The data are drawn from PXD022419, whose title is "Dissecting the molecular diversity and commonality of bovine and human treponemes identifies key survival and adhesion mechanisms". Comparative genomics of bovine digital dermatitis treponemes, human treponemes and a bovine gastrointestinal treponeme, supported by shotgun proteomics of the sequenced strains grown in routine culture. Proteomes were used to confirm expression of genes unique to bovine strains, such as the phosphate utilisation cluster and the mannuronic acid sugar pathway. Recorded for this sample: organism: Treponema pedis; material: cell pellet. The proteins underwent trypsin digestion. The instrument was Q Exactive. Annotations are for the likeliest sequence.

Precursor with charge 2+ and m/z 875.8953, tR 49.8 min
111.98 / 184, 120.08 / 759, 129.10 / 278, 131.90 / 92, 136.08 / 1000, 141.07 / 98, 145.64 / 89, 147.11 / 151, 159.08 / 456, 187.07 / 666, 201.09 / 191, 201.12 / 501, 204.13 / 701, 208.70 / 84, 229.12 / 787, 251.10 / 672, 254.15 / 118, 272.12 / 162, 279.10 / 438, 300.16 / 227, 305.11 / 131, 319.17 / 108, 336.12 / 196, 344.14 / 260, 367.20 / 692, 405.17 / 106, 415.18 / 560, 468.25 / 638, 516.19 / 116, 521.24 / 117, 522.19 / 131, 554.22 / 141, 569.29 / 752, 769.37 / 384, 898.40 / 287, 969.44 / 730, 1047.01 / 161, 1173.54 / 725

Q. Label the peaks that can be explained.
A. 120.08 -> imm(F) | 129.10 -> y1-H2O | 136.08 -> imm(Y) | 147.11 -> y1 | 159.08 -> a2 | 187.07 -> b2 | 201.09 -> int. AE | 201.12 -> int. DI-CO | 204.13 -> y2 | 229.12 -> int. DI | 251.10 -> int. DY-CO | 272.12 -> int. AEA | 279.10 -> int. DY | 300.16 -> b3 | 336.12 -> int. DYG | 344.14 -> int. DID | 367.20 -> y3 | 405.17 -> int. GFAE | 415.18 -> b4 | 468.25 -> y4 | 569.29 -> y5 | 769.37 -> y7 | 898.40 -> y8 | 969.44 -> y9 | 1173.54 -> y11

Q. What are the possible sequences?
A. ADIDYGFAEAETTYGK
Confidence: confident